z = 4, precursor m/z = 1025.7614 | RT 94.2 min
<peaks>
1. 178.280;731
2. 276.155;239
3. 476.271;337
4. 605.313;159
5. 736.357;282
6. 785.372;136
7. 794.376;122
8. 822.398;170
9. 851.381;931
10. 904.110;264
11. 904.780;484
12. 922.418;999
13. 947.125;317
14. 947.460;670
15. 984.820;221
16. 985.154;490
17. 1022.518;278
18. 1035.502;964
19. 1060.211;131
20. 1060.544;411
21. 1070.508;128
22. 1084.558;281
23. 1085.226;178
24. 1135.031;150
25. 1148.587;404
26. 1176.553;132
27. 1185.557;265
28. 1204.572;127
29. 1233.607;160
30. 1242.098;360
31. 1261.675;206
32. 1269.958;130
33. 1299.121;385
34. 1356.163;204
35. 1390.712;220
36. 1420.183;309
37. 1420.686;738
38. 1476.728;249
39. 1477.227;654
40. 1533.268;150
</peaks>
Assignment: AFSDDNITHVSGKVDPIDDIETINLELILADMETVEK
Confidence: strong, 90%
Elemental formula: C178H287N43O65S
Mass error: -0.7 ppm
Protein match: Ribosome-binding ATPase YchF (ychF, P37518)
Measured neutral mass: 4099.016 Da
Residues whose order the peaks leave open: A1-I20, T34-V35, E36-K37
Fragment annotation:
<peaks>
1. 178.280;731 = ?
2. 276.155;239 = y2
3. 476.271;337 = y4
4. 605.313;159 = y5
5. 736.357;282 = y6
6. 785.372;136 = ?
7. 794.376;122 = ?
8. 822.398;170 = ?
9. 851.381;931 = y7
10. 904.110;264 = b25^3+
11. 904.780;484 = ?
12. 922.418;999 = y8
13. 947.125;317 = b26^3+
14. 947.460;670 = b18-H2O^2+
15. 984.820;221 = b27^3+
16. 985.154;490 = b27^3+ iso1
17. 1022.518;278 = b28^3+
18. 1035.502;964 = y9
19. 1060.211;131 = b29^3+
20. 1060.544;411 = b29^3+ iso1
21. 1070.508;128 = b20^2+
22. 1084.558;281 = ?
23. 1085.226;178 = ?
24. 1135.031;150 = b21^2+
25. 1148.587;404 = y10
26. 1176.553;132 = b22-H2O^2+
27. 1185.557;265 = b22^2+
28. 1204.572;127 = ?
29. 1233.607;160 = ?
30. 1242.098;360 = b23^2+
31. 1261.675;206 = y11
32. 1269.958;130 = ?
33. 1299.121;385 = b24^2+
34. 1356.163;204 = ?
35. 1390.712;220 = y12
36. 1420.183;309 = b26^2+
37. 1420.686;738 = b26^2+ iso1
38. 1476.728;249 = b27^2+
39. 1477.227;654 = b27^2+ iso1
40. 1533.268;150 = b28^2+
</peaks>

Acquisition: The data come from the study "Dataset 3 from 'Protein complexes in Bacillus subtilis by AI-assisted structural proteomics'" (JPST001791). The sample comes from Bacillus subtilis subsp. subtilis str. 168. Sample details: strain: 168; material: cells, soluble proteome; treatment: in-cell crosslinking with DSSO; extract: crosslinked peptides enriched by cation exchange and size exclusion chromatography. For digestion, trypsin was used. Tandem mass spectra were obtained on Orbitrap Fusion Lumos.